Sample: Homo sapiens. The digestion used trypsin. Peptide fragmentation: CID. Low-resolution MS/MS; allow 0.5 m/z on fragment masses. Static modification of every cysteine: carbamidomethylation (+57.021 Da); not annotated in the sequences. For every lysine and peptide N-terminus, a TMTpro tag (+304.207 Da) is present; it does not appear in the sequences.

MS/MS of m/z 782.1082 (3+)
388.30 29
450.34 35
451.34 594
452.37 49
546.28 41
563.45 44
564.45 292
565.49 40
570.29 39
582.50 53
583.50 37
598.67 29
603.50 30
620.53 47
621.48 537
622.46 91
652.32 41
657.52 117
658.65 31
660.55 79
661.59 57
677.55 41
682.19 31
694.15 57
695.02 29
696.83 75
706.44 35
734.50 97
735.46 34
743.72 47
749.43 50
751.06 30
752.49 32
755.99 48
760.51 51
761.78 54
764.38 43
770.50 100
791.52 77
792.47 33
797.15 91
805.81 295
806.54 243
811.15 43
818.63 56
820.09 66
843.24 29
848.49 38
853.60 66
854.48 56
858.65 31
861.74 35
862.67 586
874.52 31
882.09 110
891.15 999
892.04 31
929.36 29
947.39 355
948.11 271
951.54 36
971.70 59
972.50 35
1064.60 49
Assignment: ELLMN[+0.9840]GTSSTAEAIGLK
Probability correct: 85%
Competing matches: none
PTMs: deamidation on N5; Formula: C89[13C]14H176N20[15N]4O34S; Monoisotopic mass: 2343.2853 Da; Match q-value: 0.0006; From protein: Double-stranded RNA-binding protein Staufen homolog 2 (STAU2, Q9NUL3); Organism: Homo sapiens; Neutral mass: 2343.303 Da; Residues the ladder does not order: E1-L3, N5-T7, S8-E12
Annotation: 451.34 y1 | 452.37 y1 M+1 | 564.45 y2 | 565.49 y2 M+1 | 603.50 y3-H2O | 621.48 y3 | 622.46 y3 M+1 | 660.55 b3 | 734.50 y4 | 735.46 y4 M+1 | 770.50 b12²⁺ | 791.52 b4 | 792.47 b4 M+1 | 797.15 b13-H2O²⁺ | 805.81 b13²⁺ | 862.67 b14²⁺ | 882.09 b15-H2O²⁺ | 891.15 b15²⁺ | 947.39 b16²⁺ | 1064.60 b7